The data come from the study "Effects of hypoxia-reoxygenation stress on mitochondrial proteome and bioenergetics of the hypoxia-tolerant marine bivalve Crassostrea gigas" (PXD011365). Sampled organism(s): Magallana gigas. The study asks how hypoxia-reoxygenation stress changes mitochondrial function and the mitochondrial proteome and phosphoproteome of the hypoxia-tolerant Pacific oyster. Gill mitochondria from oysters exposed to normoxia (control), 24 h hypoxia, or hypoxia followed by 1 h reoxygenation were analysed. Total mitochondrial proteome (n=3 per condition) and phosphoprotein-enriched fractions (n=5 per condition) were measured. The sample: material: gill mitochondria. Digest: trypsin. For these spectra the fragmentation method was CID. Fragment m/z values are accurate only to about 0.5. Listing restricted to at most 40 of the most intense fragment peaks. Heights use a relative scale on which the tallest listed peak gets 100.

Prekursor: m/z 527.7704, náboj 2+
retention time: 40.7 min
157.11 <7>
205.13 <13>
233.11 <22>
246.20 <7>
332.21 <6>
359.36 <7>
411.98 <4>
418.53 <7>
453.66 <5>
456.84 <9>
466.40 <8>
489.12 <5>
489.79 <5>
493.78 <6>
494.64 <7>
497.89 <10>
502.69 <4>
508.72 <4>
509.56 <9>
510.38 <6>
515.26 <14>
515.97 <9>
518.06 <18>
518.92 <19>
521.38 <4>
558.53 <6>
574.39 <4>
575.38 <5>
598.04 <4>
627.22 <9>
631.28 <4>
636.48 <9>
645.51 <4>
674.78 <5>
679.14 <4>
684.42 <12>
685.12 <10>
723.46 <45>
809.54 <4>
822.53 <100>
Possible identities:
#1 TMVSNYLAR, probability 99%
Mods: none | Molecular formula: C45H75N13O14S | Matched intensity: 59% | Bonds covered: 5 of 8 | Neutral mass: 1053.526 Da
Labelled peaks: {"822.53": "y7", "723.46": "y6", "233.11": "b2", "518.92": "p-H2O++", "515.26": "b5-H2O", "205.13": "a2", "636.48": "y5", "359.36": "y3", "246.20": "y2", "157.11": "y1-H2O", "332.21": "b3", "809.54": "b7", "411.98": "y7++"}